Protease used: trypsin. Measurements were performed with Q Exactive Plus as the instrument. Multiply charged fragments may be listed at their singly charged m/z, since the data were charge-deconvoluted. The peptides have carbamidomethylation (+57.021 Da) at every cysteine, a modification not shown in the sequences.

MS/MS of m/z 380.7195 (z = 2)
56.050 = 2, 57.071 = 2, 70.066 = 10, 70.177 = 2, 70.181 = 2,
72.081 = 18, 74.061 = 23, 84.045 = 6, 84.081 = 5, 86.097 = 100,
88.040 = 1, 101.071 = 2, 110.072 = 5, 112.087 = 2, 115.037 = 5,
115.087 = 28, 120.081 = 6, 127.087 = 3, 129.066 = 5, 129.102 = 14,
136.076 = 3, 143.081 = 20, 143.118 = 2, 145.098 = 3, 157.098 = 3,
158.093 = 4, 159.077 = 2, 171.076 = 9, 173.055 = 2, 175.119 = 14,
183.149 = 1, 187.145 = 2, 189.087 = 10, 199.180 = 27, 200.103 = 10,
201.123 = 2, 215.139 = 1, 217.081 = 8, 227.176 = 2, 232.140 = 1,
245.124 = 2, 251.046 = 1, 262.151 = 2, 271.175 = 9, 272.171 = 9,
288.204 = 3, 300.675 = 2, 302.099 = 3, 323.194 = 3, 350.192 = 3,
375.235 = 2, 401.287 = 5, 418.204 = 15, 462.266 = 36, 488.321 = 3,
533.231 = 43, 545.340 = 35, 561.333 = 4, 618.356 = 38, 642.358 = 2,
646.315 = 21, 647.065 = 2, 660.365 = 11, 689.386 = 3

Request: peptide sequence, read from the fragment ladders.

From precursor m/z 380.7195 and charge 2+, the neutral mass comes to 759.424 Da.

y series, C-terminal residue first, counted from water plus a proton (19.018):
y1 175.119: +156.101 = R
y2 262.151: +87.032 = S
y3 375.235: +113.084 = L/I
y4 462.266: +87.031 = S
y5 561.333: +99.067 = V
y6 618.356: +57.023 = G
What is left from the last y ion to MH+: 142.08 = maybe A + A

From the N-terminus, the b series, with one proton (1.007) as its origin:
b2 143.081: +142.074 = maybe A + A
b3 200.103: +57.022 = G

These steps get as far as {142.074}GVSLSR, leaving the gaps open. L stands for leucine or isoleucine, which have the same mass.

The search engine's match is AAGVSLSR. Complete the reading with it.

AA weighs 142.074, for the gap of 142.074.
Peptide mass: 759.424 Da (calculated).

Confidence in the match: high
Peak annotations:
175.12,y(1)
262.15,y(2)
375.24,y(3)
462.27,y(4)
561.33,y(5)
618.36,y(6)
143.08,b(2)
200.10,b(3)
158.09,y(1)-NH3
245.12,y(2)-NH3
300.68,y(6)-H2O++
115.09,a(2)
101.07,AG-CO internal
129.07,AG internal
129.10,GV-CO internal
157.10,GV internal
201.12,SL internal
72.08,imm(V)
86.10,imm(L/I)
112.09,imm(R-NH3)